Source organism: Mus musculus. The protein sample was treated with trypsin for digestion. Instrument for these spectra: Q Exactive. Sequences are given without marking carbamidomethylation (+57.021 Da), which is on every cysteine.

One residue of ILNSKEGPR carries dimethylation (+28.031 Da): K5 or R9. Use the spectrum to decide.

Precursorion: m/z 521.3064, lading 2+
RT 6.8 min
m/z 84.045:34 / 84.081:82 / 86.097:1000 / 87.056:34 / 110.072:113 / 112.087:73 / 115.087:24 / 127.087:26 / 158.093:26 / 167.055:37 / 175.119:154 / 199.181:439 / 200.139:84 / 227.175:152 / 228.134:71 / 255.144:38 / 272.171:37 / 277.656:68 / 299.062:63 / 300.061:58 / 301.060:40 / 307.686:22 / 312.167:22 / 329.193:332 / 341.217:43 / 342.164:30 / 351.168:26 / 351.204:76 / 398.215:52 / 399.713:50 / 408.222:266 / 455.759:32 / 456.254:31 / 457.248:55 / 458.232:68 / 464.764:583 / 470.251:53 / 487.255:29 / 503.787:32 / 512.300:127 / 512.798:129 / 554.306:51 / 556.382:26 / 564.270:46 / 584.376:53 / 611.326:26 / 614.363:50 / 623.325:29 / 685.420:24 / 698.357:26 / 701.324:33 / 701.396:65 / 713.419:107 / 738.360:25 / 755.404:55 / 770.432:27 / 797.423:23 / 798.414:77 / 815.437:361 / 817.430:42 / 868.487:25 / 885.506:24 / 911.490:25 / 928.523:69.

Looking at y1 at 175.119, y3 at 329.193 and b6 at 713.419, the match is with K5, not with R9. With the modification at K5, the peptide reads ILNSK[Dimethyl]EGPR.

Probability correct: 90%
Annotated peaks: 84.045: Imm-E-H2O | 86.097: Imm-L/I | 87.056: Imm-N | 112.087: Imm-R-NH3 | 158.093: y1-NH3 | 175.119: y1 | 199.181: a2 | 200.139: int. LN-CO | 227.175: b2 | 228.134: int. LN | 255.144: y2-NH3 | 272.171: y2 | 307.686: y5(2+) | 312.167: y3-NH3 | 329.193: y3 | 341.217: b3 | 351.204: y6(2+) | 399.713: y7-NH3(2+) | 408.222: y7(2+) | 455.759: y8-H2O(2+) | 456.254: y8-NH3(2+) | 458.232: y4 | 464.764: y8(2+) | 512.300: p-H2O(2+) | 512.798: p-NH3(2+) | 556.382: a5 | 584.376: b5 | 614.363: y5 | 685.420: a6 | 701.396: y6 | 713.419: b6 | 797.423: y7-H2O | 798.414: y7-NH3 | 815.437: y7 | 911.490: y8-NH3 | 928.523: y8